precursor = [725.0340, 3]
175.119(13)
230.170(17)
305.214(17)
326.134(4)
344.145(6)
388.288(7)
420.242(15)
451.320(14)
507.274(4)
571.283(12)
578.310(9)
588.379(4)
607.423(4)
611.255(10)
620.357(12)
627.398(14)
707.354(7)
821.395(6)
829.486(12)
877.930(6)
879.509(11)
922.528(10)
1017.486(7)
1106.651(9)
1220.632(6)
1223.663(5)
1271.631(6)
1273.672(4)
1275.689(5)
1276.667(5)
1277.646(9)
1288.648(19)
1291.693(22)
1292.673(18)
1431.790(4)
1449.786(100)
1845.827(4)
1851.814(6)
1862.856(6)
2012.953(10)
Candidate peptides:
1) (tmtpro)-DSAENETAEGEEK(tmtpro)R: 99%
Modified residues: a TMTpro tag on the N-terminus and a TMTpro tag on K13
Chemical formula: C76[13C]14H147N21[15N]4O36
Monoisotopic mass: 2172.0792 Da
Error: +0.5 ppm
Share of listed intensity explained: 20%
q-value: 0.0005
Protein: Caldesmon 1 (Cald1, E9QA15)
Neutral mass: 2172.080 Da
Cleavage: one end was not made by the enzyme
Order taken from the database: T7-E9, G10-E12
Matched peaks:
- y1, 175.119
- y2, 607.423
- y5, 922.528
- y8, 1223.663
- b1, 420.242
- b2, 507.274
- b3, 578.310
- b4, 707.354
- b5, 821.395
- intact tag, 305.214

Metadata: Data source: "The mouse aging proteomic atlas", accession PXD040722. In terms of species, the sample is from Mus musculus. Recorded for this sample: strain: C57BL/6J; genotype: wild type; mixed in run: ages 6, 15, 24 and 30 months. Proteins were proteolysed with trypsin. What were the spectra measured on? Orbitrap Fusion Lumos.